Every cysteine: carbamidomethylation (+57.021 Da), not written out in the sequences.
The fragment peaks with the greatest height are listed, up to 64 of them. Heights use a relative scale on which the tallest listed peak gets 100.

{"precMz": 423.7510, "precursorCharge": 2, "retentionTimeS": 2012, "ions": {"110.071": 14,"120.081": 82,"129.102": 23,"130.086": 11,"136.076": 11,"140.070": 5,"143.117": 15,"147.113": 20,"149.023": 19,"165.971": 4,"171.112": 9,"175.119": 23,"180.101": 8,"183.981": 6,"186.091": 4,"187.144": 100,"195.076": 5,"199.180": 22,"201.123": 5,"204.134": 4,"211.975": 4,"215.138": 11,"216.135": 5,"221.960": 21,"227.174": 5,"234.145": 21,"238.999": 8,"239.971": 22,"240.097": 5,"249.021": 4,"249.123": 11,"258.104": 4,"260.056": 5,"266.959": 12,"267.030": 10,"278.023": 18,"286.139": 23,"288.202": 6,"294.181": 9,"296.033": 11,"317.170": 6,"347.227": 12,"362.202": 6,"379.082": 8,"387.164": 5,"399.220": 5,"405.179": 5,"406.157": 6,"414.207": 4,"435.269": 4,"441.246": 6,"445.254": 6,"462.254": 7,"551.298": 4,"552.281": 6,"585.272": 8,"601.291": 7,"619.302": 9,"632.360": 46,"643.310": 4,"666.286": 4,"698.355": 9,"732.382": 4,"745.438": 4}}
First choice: TLGLDLSK 0.99
Modifications: none
Elemental formula: C37H67N9O13
Calculated monoisotopic mass: 845.4858 Da
Mass error: +1.9 ppm
Measured neutral mass: 845.487 Da
Annotated peaks: y1-H2O 129.102 | y1-NH3 130.086 | y1 147.113 | a2 187.144 | b2 215.138 | y2-H2O 216.135 | y2 234.145 | int. GLD 286.139 | y3 347.227 | int. LGLD 399.220 | y4 462.254 | y6 632.360 | y7 745.438

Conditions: The proteins had been digested by trypsin. Mass spectrometer Q Exactive, fragmentation HCD.